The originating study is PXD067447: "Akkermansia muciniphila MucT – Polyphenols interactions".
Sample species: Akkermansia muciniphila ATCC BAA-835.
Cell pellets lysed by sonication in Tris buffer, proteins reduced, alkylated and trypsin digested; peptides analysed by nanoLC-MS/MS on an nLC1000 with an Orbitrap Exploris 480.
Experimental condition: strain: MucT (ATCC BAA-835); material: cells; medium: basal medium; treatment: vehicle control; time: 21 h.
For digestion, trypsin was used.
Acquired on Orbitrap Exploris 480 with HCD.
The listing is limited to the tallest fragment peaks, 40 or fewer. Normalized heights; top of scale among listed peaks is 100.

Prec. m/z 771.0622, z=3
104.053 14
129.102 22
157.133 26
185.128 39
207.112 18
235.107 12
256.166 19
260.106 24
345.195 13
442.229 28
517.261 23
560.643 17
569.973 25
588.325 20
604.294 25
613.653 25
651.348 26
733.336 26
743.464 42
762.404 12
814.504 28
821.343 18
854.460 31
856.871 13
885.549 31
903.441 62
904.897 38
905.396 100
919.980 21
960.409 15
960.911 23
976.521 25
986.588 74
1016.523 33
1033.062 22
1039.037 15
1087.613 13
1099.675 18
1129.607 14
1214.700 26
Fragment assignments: [(104.053, "M immonium"), (129.102, "y1-H2O"), (207.112, "a2"), (235.107, "b2"), (743.464, "y7"), (1039.037, "y20^2"), (1087.613, "y11")]
Rank 1: AYMEGKMGVEKDAASGLALLEK 60%
Precursor neutral mass: 2310.165 Da